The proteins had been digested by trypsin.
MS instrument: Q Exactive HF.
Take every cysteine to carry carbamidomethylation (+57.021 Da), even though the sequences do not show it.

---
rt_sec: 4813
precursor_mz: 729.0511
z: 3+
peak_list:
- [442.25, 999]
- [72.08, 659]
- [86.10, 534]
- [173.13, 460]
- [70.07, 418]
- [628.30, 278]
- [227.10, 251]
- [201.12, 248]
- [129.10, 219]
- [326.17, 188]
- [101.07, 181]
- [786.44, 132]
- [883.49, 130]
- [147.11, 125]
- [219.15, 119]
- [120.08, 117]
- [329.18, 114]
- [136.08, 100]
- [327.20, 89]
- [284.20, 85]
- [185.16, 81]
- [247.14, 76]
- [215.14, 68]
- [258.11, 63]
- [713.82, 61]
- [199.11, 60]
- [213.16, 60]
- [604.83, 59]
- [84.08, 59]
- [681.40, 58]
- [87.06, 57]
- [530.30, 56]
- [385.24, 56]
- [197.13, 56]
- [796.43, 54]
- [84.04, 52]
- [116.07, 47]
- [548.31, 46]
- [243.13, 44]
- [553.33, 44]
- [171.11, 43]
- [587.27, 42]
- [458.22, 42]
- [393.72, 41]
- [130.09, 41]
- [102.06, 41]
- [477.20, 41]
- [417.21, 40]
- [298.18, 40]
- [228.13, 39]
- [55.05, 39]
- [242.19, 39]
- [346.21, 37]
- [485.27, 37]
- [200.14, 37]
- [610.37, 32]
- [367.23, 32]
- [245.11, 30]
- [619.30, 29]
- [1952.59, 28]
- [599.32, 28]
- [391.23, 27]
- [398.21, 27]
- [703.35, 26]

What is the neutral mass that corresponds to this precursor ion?
A neutral mass of 2184.131 Da follows from (m/z − 1.00728) × 3.

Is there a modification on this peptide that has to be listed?
Negative.

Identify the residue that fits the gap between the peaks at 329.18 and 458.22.
They sit 129.04 apart, and that matches glutamate (E) (residue mass 129.04).

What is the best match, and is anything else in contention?
#1 SIQEEYKVPEVPPLTEAQK | 0.99

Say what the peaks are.
147.11  y1
346.21  y3
786.44  y7
393.72  y7^2
883.49  y8
442.25  y8^2
604.83  y11^2
201.12  b2
329.18  b3
458.22  b4
587.27  b5
129.10  y1-18
130.09  y1-17
173.13  a2
197.13  internal-VP
199.11  internal-PE-28
215.14  internal-LT
227.10  internal-PE
258.11  internal-QE
326.17  internal-VPE
391.23  internal-YKV
70.07  immonium P
72.08  immonium V
84.04  immonium E-18
84.08  immonium K-17
86.10  immonium L/I
101.07  immonium Q
102.06  immonium E
136.08  immonium Y

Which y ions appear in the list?
y1, y3, y7, y8 and y11.

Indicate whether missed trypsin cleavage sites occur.
Yes; the enzyme missed 1, after K7.

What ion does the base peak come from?
Peak m/z 442.25 -> y8^2: the last 8 residues (PPLTEAQK), charge 2+.

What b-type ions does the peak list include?
b2, b3, b4 and b5.